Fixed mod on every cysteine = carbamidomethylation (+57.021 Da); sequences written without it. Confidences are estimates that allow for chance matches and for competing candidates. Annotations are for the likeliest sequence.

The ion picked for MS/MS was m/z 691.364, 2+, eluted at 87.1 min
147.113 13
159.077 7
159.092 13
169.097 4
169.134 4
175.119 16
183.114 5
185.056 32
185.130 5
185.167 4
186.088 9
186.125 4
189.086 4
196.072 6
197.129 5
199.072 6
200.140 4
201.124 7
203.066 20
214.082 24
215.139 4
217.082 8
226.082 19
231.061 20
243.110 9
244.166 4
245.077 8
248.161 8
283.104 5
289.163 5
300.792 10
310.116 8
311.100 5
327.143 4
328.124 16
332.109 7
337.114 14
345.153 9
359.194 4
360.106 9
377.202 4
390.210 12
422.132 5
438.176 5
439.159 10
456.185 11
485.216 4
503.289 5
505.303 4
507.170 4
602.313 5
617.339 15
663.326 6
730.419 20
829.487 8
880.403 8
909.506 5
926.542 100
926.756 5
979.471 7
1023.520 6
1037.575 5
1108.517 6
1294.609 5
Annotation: 169.134: PV-CO internal; 175.119: y1; 186.088: a2; 196.072: b2-H2O; 197.129: PV internal; 214.082: b2; 215.139: IT internal; 243.110: QN internal; 289.163: y2; 310.116: b3-H2O; 311.100: b3-NH3; 328.124: b3; 390.210: y3; 438.176: b4-H2O; 439.159: b4-NH3; 456.185: b4; 503.289: y4; 617.339: y5; 730.419: y6; 829.487: y7; 909.506: y8-NH3; 926.542: y8; 1037.575: y9-NH3
Peptide call: [Formyl]-GQNQPVLNITNR
Assignment confidence: more likely than not, 70%
Other possibilities: none

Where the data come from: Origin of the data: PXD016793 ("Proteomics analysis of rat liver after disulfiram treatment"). The sample under study is from Rattus norvegicus. Sample conditions: strain: Sprague-Dawley; material: liver; treatment: none (standard diet alone); dose: 0 mg/kg body weight; medium: standard diet; time: 12 weeks. Proteins were digested with trypsin. MS/MS on Q Exactive, fragmentation by HCD.